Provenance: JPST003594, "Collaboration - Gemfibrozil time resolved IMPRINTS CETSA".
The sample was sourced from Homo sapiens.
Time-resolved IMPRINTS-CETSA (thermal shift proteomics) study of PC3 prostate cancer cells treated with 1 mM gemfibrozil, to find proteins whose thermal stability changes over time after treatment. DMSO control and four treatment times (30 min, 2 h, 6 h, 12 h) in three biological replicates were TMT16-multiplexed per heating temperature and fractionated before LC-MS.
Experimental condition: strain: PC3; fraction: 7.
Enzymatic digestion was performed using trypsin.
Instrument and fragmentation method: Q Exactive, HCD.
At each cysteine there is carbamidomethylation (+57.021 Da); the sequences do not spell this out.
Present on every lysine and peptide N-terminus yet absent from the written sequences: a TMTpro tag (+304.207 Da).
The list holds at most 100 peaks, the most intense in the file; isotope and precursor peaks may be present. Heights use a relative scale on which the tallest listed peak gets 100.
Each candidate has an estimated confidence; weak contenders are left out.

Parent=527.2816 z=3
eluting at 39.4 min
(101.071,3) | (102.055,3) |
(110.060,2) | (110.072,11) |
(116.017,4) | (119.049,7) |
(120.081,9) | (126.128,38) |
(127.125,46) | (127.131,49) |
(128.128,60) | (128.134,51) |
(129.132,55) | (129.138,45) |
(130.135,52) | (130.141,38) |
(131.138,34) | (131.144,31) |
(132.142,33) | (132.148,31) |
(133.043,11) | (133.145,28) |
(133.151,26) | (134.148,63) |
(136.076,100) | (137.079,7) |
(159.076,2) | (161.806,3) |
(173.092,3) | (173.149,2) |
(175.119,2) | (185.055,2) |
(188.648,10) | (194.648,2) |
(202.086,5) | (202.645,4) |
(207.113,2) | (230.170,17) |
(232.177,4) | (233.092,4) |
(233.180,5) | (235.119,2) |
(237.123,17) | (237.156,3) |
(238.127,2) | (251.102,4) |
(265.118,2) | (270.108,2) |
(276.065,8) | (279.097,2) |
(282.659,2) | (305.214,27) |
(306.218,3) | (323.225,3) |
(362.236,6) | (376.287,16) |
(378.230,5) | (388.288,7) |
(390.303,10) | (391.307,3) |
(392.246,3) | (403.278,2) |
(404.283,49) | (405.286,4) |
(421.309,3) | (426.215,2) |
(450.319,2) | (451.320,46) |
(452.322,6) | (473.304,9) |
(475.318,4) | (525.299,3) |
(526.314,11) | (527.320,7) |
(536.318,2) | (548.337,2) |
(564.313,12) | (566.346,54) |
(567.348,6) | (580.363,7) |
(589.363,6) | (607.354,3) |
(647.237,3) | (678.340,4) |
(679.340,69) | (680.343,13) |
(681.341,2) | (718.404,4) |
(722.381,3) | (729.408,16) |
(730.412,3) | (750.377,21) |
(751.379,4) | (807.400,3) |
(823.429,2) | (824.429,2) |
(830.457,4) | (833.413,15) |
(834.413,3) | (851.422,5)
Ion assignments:
mz,ion
451.320,y_1 +K
566.346,y_2 +D
729.408,y_3 +Y
830.457,y_4 +T
404.283,b_1 +V
564.313,b_2 +C
679.340,b_3 +D
750.377,b_4 +A
851.422,b_5 +T
548.337,y_2-H2O
833.413,b_5-H2O
376.287,a_1
536.318,a_2
722.381,a_4
823.429,a_5
173.092,int AT
237.123,int TY-CO
251.102,int YD-CO
265.118,int TY
276.065,int CD
279.097,int YD
133.043,imm(C(cam))
136.076,imm(Y)
305.214,tag ion
126.128,tag reporter
127.125,tag reporter
127.131,tag reporter
128.128,tag reporter
128.134,tag reporter
129.132,tag reporter
129.138,tag reporter
130.135,tag reporter
130.141,tag reporter
131.138,tag reporter
131.144,tag reporter
132.142,tag reporter
132.148,tag reporter
133.145,tag reporter
133.151,tag reporter
134.148,tag reporter
137.079,imm(Y) isotope
238.127,int TY-CO isotope
306.218,tag ion isotope
405.286,b_1 isotope
452.322,y_1 isotope
567.348,y_2 isotope
680.343,b_3 isotope
681.341,b_3 2nd isotope
730.412,y_3 isotope
751.379,b_4 isotope
824.429,a_5 isotope
834.413,b_5-H2O isotope
Rank 1: VCDATYDK [0.99]
Modified residues: only the fixed ones
Precursor error: +1.3 ppm
Matched intensity: 85%
Cleavages seen: 7 of 7
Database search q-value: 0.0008
Taxon: Homo sapiens
Precursor neutral mass: 1578.823 Da
Stretches of unproven order: none